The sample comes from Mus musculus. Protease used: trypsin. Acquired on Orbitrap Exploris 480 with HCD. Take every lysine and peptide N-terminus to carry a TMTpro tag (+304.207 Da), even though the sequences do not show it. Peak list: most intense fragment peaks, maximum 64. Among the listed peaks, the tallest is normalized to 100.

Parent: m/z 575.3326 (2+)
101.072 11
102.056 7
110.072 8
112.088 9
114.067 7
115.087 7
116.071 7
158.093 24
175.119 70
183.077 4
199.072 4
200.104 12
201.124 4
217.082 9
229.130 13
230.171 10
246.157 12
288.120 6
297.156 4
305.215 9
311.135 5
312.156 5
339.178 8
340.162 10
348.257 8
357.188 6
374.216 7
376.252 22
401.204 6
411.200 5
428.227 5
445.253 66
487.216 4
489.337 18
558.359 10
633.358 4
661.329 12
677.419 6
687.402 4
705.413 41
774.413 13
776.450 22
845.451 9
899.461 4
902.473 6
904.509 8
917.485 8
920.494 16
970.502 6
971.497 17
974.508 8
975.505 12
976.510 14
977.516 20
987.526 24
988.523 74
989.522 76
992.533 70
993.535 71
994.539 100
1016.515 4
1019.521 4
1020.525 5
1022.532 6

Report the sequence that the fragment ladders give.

The neutral mass of the precursor (m/z 575.3326, 2+) is 1148.651 Da.

y ions read from the C-terminal end; the starting point is water plus a proton (19.018):
y1 175.119: +156.101 = R
y2 246.157: +71.038 = A
y3 374.216: +128.059 = Q
y4 445.253: +71.037 = A
y6 661.329: +216.076 = a gap, perhaps C + L/I, or D + T, or E + S
y7 774.413: +113.084 = L/I
Remaining mass between the last y ion and MH+: 375.24 = A with the terminal +304.21

b series (read from the N-terminus; start 1.007, a proton):
b1 376.252: +375.245 = A with the terminal +304.21
b2 489.337: +113.085 = L/I
b4 705.413: +216.076 = a gap, perhaps C + L/I, or D + T, or E + S
b5 776.450: +71.037 = A
b6 904.509: +128.059 = Q
What remains between the final b ion and the whole peptide (MH+, less water)? 227.14 = a gap, perhaps A + R, or L/I + N, or Q + V

Result: AL(216.076 Da)AQAR, incomplete where a mass is shown. Each L may be isoleucine.

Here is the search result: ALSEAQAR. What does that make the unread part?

Gap 216.076 -> SE (216.075)
Its calculated mass is 1148.647 Da, and the precursor gives 1148.651.

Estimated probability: 99%
Annotation: 101.072 is imm(Q), 102.056 is imm(E), 112.088 is imm(R-NH3), 158.093 is y1-NH3, 175.119 is y1, 229.130 is y2-NH3, 246.157 is y2, 288.120 is int SEA, 305.215 is cleaved tag, 348.257 is a1, 357.188 is y3-NH3, 374.216 is y3, 376.252 is b1, 401.204 is int LSEA, 428.227 is y4-NH3, 445.253 is y4, 489.337 is b2, 558.359 is b3-H2O, 661.329 is y6, 677.419 is a4, 687.402 is b4-H2O, 705.413 is b4, 774.413 is y7, 776.450 is b5, 904.509 is b6